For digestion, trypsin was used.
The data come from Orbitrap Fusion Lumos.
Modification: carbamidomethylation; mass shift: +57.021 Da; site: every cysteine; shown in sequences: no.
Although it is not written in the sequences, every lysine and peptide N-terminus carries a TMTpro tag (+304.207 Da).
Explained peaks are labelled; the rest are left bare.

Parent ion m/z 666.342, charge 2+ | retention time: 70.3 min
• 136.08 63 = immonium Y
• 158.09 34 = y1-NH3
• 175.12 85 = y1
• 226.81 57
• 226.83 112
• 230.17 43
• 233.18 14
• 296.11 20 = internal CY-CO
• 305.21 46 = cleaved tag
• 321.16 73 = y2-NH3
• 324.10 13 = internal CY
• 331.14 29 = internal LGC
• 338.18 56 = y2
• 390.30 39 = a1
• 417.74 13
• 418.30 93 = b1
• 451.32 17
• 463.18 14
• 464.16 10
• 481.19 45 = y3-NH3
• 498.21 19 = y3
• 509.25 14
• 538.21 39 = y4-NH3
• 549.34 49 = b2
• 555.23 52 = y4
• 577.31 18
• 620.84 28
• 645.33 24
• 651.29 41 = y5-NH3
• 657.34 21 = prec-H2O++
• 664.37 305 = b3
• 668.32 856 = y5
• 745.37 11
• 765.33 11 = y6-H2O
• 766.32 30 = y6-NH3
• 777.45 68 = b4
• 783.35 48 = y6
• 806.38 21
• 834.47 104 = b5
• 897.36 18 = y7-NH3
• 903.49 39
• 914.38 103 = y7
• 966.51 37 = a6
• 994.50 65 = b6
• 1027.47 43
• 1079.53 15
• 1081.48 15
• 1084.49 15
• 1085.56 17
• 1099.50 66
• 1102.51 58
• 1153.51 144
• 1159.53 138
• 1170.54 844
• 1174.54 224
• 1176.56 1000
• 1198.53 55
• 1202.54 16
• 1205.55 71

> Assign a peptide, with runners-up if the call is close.
LMDLGCYR
Chance of being right: 99%
Other contenders: none in contention

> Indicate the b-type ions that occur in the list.
b1, b2, b3, b4, b5 and b6.

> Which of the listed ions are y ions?
y1, y2, y3, y4, y5, y6 and y7.